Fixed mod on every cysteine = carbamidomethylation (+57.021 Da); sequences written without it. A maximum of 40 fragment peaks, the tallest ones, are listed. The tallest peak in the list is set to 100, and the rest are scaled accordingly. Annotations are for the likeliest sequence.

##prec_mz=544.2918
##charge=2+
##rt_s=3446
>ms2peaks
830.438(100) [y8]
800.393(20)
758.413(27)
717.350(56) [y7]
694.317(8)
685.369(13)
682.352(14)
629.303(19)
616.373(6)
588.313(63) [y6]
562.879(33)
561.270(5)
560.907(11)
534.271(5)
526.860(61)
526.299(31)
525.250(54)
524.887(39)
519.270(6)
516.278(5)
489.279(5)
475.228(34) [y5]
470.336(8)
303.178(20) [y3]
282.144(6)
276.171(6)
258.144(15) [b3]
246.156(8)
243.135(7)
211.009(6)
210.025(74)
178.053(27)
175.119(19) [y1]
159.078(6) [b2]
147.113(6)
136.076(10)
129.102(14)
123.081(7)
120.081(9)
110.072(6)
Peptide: SAVLELGDAGR (99%)
Chemical formula: C45H78N14O17; Calculated mass: 1086.5669 Da; Error: +1.9 ppm; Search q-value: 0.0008

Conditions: In terms of species, the sample is from Chlamydomonas reinhardtii. Conditions of this sample: material: isolated lipid droplets; treatment: nitrogen starvation; genotype: wild type. Enzyme: trypsin. MS used: Q Exactive HF.